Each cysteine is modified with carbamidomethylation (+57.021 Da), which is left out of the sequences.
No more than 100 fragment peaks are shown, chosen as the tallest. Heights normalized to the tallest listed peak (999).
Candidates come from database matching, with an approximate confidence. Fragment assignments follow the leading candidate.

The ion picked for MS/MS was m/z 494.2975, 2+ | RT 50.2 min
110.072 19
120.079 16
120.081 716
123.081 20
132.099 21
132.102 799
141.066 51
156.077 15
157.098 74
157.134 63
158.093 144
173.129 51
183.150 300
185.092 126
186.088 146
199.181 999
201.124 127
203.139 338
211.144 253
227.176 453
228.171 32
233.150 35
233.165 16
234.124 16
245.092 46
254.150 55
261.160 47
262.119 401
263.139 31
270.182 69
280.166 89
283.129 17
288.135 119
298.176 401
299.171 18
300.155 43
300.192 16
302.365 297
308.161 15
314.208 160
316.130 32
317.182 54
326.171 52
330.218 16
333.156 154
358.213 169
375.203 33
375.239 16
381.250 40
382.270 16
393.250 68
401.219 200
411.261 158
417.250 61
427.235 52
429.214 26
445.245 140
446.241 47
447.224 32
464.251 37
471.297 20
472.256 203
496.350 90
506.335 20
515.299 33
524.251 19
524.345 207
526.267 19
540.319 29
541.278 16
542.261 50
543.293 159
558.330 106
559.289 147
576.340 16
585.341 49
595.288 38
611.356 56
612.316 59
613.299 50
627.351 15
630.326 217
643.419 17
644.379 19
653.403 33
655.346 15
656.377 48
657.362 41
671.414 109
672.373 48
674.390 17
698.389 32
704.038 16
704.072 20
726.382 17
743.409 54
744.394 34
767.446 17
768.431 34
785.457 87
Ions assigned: 132.102 -> y1 | 203.139 -> y2 | 317.182 -> y3 | 464.251 -> y4 | 674.390 -> y6 | 227.176 -> b2 | 314.208 -> b3 | 411.261 -> b4 | 524.345 -> b5 | 671.414 -> b6 | 785.457 -> b7 | 299.171 -> y3-18 | 300.155 -> y3-17 | 446.241 -> y4-18 | 447.224 -> y4-17 | 657.362 -> y6-17 | 743.409 -> y7-18 | 744.394 -> y7-17 | 393.250 -> b4-18 | 506.335 -> b5-18 | 653.403 -> b6-18 | 767.446 -> b7-18 | 768.431 -> b7-17 | 199.181 -> a2 | 496.350 -> a5 | 643.419 -> a6 | 157.098 -> SP-28 internal | 158.093 -> NA-28 internal | 173.129 -> IS-28 internal | 183.150 -> PI-28 internal | 185.092 -> SP internal | 186.088 -> NA internal | 201.124 -> IS internal | 211.144 -> PI internal | 233.165 -> IF-28 internal | 234.124 -> FN-28 internal | 261.160 -> IF internal | 262.119 -> FN internal | 280.166 -> ISP-18 internal | 298.176 -> ISP internal | 333.156 -> FNA internal | 358.213 -> PIF internal | 375.203 -> IFN internal | 445.245 -> SPIF internal | 472.256 -> PIFN internal | 543.293 -> PIFNA internal | 120.081 -> immonium F
Likeliest peptide: IISPIFNAL (high, 99%)
Monoisotopic mass: 986.5801 Da
Cleavages seen: 7 of 8
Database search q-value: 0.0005
Termini: one end was not made by the enzyme

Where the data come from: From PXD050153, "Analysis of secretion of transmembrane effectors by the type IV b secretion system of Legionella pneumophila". Derived from Legionella pneumophila. The digestion used trypsin. Acquisition: HCD on Q Exactive.